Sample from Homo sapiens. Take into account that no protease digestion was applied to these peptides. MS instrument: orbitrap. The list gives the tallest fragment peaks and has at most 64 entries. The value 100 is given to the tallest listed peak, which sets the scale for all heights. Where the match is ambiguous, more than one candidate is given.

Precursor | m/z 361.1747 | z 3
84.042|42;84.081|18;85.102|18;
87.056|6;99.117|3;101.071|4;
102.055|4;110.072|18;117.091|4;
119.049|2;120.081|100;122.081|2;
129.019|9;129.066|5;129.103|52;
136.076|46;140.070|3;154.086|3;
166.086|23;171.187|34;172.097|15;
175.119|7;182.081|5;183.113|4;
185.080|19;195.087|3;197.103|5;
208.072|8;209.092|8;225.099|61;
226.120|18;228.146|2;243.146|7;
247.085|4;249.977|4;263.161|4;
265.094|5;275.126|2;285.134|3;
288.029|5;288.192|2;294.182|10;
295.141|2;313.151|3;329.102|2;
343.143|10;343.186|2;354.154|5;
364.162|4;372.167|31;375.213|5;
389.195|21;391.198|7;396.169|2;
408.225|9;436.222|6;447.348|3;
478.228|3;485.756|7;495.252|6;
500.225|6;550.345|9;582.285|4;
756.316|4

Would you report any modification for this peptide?
Modifications to report: none.

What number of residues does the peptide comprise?
9 residues.

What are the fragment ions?
120.08 (imm(F)), 225.10 (b2), 372.17 (b3), 166.09 (y1), 84.08 (imm(K-NH3)), 110.07 (imm(H)), 294.18 (y2), 408.23 (y3), 391.20 (y3-NH3), 500.23 (b4), 495.25 (y4), 87.06 (imm(N)), 354.15 (b3-H2O), 197.10 (a2), 101.07 (imm(Q)), 582.29 (y5), 478.23 (y4-NH3)

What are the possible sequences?
SHFQSSNKF
Probability: 99%

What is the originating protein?
Protein FAM83D (FAM83D, Q9H4H8), residues 303 to 311.